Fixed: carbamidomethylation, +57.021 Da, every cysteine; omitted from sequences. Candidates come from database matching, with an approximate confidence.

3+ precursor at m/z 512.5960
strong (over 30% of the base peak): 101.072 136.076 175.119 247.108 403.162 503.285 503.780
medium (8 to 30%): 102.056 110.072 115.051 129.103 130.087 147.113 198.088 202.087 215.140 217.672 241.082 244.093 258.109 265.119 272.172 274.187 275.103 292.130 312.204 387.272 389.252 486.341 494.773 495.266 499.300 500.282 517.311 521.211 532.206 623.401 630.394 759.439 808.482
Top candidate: EYQELNELQK(+114.04)K - 99%
PTMs: a diglycine remnant of ubiquitin on K10
Formula: C66H106N18O24
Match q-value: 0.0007
Protein: Protein mono-ADP-ribosyltransferase PARP14 (PARP14, Q460N5)
Position in protein: 1471-1481
Taxon: Homo sapiens
Precursor neutral mass: 1534.766 Da
What each peak is:
101.07	immonium Q
102.06	a_1
129.10	y_1-H2O
130.09	y_1-NH3
136.08	immonium Y
147.11	y_1
265.12	a_2
275.10	b_2-H2O
389.25	y_2
403.16	b_3-H2O
499.30	y_3-H2O
500.28	y_3-NH3
517.31	y_3
532.21	b_4-H2O
630.39	y_4
759.44	y_5

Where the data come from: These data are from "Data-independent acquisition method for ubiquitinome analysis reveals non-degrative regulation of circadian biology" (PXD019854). Taxonomy: Homo sapiens. Experimental condition: strain: U2OS; material: cells; treatment: MG132 (proteasome inhibitor); dose: 10 µM; time: 4 h; medium: DMEM with 10% fetal bovine serum; extract: diGly (K-ε-GG) antibody enrichment; fraction: pool P1. Digestion of the proteins employed trypsin. Spectra were acquired by HCD fragmentation; the instrument was Q Exactive.